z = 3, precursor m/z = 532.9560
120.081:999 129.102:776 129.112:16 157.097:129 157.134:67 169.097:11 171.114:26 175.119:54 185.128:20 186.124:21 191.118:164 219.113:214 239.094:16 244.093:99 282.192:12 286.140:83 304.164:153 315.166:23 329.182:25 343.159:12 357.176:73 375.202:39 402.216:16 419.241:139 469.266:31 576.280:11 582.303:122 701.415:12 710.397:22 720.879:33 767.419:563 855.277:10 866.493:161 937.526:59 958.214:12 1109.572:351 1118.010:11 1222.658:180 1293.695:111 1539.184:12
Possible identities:
1. GVFALGDAVGKYPFR (0.99)
Calculated monoisotopic mass: 1595.8460 Da | Precursor error: +0.1 ppm | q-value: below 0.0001 | Protein: Putative dihydrolipoamide dehydrogenase (NVIE_008480, A0A060HPC7) | Protein's organism: Nitrososphaera viennensis
Fragment annotation:
mz,ion
120.081,F immonium
129.102,a2
129.112,R immonium
157.097,b2
157.134,int(AL-CO)
171.114,int(LG)
175.119,y1
185.128,int(AL)
186.124,int(GK)
191.118,int(FA-CO)
219.113,int(FA)
244.093,int(GDA)
286.140,int(LGD)
304.164,b3
343.159,int(GDAV)
357.176,int(ALGD)
375.202,b4
402.216,y3-NH3
419.241,y3
469.266,y8 2+
582.303,y4
710.397,y5
720.879,y13 2+
767.419,y6
866.493,y7
937.526,y8
1109.572,y10
1222.658,y11
1293.695,y12

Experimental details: The sample under study is from Nitrososphaera viennensis EN76. The digesting enzyme was trypsin. The peptides were measured on Q Exactive Plus. These are deconvoluted peaks, so an ion of higher charge, the precursor included, can appear at its 1+ m/z.